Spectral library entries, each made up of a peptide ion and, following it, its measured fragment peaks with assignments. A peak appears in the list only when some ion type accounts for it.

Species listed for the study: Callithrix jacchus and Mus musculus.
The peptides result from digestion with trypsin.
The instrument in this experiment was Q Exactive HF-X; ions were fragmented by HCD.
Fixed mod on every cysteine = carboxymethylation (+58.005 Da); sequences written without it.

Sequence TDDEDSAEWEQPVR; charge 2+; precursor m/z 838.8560
175.118 558 y1
189.087 176 a2
199.072 97 b2-H2O
217.081 475 b2
226.117 116 int(QP)
231.061 107 int(DD)
245.076 344 int(DE)
314.097 142 b3-H2O
332.108 570 b3
360.102 197 int(DDE)
371.239 999 y3
461.148 152 b4
481.284 98 y4-H2O
499.298 443 y4
558.166 108 b5-H2O
628.340 467 y5
814.420 898 y6
943.458 606 y7
1014.499 439 y8
1101.535 483 y9
1216.552 397 y10
1345.589 121 y11
1460.630 118 y12
Confidence in the match: near certain

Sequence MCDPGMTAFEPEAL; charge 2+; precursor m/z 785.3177
120.081 448 imm F
132.102 302 y1
203.139 280 y2
286.122 167 int(PGM)
298.139 636 int(PEA)
387.168 124 int(PGMT)
408.088 140 b3
411.223 102 y4-H2O
429.233 999 y4
458.205 108 int(PGMTA)
693.203 182 b6
794.248 146 b7
865.284 146 b8
1012.354 101 b9
1141.395 129 b10
Confidence in the match: near certain